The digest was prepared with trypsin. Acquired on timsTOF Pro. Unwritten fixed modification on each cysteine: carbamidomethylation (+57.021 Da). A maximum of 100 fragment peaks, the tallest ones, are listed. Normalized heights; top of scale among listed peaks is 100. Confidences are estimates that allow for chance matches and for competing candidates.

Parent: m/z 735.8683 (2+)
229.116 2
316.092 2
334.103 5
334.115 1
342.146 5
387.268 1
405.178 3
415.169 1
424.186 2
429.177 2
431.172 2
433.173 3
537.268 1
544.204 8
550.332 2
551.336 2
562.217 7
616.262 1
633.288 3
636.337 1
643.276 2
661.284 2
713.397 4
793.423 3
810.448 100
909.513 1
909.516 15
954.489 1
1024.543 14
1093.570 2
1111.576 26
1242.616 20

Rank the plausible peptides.
EVMSDVPYYIVR
Confidence: 99%
Other possibilities: none in contention

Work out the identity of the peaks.
y3 387.27 | y4 550.33 | y5 713.40 | y6 810.45 | y7 909.52 | y8 1024.54 | y9 1111.58 | y10 1242.62 | b2 229.12 | b5 562.22 | b6 661.28 | y6-NH3 793.42 | y9-H2O 1093.57 | b3-H2O 342.15 | b4-H2O 429.18 | b5-H2O 544.20 | b6-H2O 643.28 | a6 633.29 | int. MSD 334.10 | int. PYY 424.19 | int. VMSD 433.17 | int. PYYI 537.27 | int. PYYIV 636.34

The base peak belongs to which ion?
mz=810.448; ion=y6; description=the last 6 residues (PYYIVR), charge 1+

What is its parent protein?
ZP domain-containing protein (GSONMT00023065001, A0A060Z557, Oncorhynchus mykiss), residues 110 to 121; the same sequence is also encoded elsewhere (other genes: 1).